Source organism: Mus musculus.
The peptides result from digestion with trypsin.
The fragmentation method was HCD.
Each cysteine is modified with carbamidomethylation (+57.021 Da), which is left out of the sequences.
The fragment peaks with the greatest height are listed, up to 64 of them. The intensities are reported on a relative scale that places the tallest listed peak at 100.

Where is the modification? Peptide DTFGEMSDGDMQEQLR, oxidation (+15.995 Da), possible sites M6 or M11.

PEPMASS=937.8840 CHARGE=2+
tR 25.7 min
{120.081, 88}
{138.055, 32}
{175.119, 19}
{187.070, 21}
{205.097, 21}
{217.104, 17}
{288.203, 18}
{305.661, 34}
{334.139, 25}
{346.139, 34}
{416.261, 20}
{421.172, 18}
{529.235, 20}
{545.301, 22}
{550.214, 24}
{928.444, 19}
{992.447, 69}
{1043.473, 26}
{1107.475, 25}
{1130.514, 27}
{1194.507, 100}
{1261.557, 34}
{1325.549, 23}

Putting the modification on M11 matches y8 at 992.447, y9 at 1107.475 and y10 at 1194.507; putting it on M6 does not. The modification sits at M11, so the peptide is DTFGEMSDGDM(ox)QEQLR.

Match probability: 0.99
Peak annotations: 120.081 = F immonium; 175.119 = y1; 187.070 = int(GE); 205.097 = int(FG); 288.203 = y2; 334.139 = int(FGE); 346.139 = b3-H2O; 416.261 = y3; 421.172 = b4; 545.301 = y4; 550.214 = b5; 928.444 = y8-CH4SO; 992.447 = y8; 1043.473 = y9-CH4SO; 1107.475 = y9; 1130.514 = y10-CH4SO; 1194.507 = y10; 1325.549 = y11